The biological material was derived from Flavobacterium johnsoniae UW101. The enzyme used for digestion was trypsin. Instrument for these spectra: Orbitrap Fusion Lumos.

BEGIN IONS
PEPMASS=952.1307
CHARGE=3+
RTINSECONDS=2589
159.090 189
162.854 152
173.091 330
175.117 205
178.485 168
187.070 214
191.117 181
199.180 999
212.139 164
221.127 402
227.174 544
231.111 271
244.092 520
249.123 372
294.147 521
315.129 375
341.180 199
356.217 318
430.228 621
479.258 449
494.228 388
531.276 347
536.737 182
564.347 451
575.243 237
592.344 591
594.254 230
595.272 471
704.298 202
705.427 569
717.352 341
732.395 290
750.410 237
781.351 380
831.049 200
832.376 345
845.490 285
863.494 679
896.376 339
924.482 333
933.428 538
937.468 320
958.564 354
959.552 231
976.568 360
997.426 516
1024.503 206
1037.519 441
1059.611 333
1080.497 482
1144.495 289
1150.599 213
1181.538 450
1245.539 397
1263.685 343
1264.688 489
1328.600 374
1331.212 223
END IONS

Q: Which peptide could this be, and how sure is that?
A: IIEVHIGTLTADQAFTFTDWTAEM(ox)K, probability 99%

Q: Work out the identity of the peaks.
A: W immonium (159.090); int. TA (173.091); int. AD (187.070); a2 (199.180); int. FT-CO (221.127); b2 (227.174); int. FT-H2O (231.111); int. DQ (244.092); int. FT (249.123); y2 (294.147); int. ADQ (315.129); b3 (356.217); y4-CH4SO (430.228); int. IEVH (479.258); y4 (494.228); y5-CH4SO (531.276); a5 (564.347); b5 (592.344); y5 (595.272); b6 (705.427); y6-CH4SO (717.352); y6 (781.351); y7-CH4SO (832.376); b8-H2O (845.490); b8 (863.494); y7 (896.376); y8-CH4SO (933.428); b9-H2O (958.564); b9 (976.568); y8 (997.426); b19^2+ (1037.519); b10-H2O (1059.611); y9-CH4SO (1080.497); y9 (1144.495); y10-CH4SO (1181.538); y10 (1245.539); b12 (1263.685); b12 M+1 (1264.688)

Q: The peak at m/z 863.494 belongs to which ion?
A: mz=863.494; ion=b8; description=the first 8 residues (IIEVHIGT), charge 1+

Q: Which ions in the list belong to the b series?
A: b2, b3, b5, b6, b8, b9, b12 and b19.

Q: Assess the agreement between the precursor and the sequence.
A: Expected m/z 952.1371; deviation -6.7 ppm.

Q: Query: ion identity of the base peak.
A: m/z 199.180 is labelled a2, which refers to the first 2 residues (II), charge 1+, minus CO.